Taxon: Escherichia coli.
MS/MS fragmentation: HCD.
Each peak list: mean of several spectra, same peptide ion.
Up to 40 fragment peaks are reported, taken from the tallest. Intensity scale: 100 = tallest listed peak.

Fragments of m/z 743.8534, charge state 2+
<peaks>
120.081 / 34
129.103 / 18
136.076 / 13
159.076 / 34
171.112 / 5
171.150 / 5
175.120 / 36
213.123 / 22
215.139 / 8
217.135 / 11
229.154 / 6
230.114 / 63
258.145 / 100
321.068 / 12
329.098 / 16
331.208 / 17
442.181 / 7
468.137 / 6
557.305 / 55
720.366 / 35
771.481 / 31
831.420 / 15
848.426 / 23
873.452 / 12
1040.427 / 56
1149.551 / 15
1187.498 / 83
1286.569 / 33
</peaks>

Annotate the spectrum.
120.081 [Imm-F] | 136.076 [Imm-Y] | 159.076 [b2] | 175.120 [y1] | 258.145 [b3] | 331.208 [y3] | 557.305 [y5] | 720.366 [y6] | 848.426 [y7]

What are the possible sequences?
  TGVVFC(+31.99)QYPEGVR - 99%

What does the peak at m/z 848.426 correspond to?
m/z 848.426 corresponds to y7, i.e. the last 7 residues (QYPEGVR), charge 1+.